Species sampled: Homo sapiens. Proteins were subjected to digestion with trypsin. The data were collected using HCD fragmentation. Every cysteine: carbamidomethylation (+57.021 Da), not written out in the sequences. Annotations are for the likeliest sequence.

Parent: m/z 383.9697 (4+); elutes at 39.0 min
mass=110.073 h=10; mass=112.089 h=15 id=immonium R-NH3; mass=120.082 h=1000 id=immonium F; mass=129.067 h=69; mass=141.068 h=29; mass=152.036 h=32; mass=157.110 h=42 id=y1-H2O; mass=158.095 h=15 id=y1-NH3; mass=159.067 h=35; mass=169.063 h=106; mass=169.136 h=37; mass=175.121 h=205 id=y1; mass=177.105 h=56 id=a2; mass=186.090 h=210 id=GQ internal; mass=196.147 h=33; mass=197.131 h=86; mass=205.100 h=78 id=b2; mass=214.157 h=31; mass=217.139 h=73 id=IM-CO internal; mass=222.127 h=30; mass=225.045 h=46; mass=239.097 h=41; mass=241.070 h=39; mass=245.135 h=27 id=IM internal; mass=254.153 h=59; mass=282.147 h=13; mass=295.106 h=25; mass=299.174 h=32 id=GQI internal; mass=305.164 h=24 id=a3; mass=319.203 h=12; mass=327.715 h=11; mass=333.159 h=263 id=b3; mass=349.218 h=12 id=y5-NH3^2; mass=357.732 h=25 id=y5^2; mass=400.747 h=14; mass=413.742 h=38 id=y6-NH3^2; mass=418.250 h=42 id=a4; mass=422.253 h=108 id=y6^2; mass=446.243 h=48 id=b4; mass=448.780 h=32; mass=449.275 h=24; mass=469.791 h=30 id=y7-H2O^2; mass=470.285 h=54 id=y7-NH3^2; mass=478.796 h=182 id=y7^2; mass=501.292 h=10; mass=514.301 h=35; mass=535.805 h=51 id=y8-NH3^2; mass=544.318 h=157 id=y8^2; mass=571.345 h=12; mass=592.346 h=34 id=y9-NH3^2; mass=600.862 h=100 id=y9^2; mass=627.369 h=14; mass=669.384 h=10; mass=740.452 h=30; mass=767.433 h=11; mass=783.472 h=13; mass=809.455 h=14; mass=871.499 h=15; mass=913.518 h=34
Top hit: FGQIMIENLRRR
Estimated probability: 0.99
Next best: none
PTMs: none
Mass error: +6.0 ppm
Share of listed intensity explained: 74%
Bond coverage: 7 of 11
Neutral mass: 1531.850 Da
Residues the ladder does not order: F1-G2, N8-R11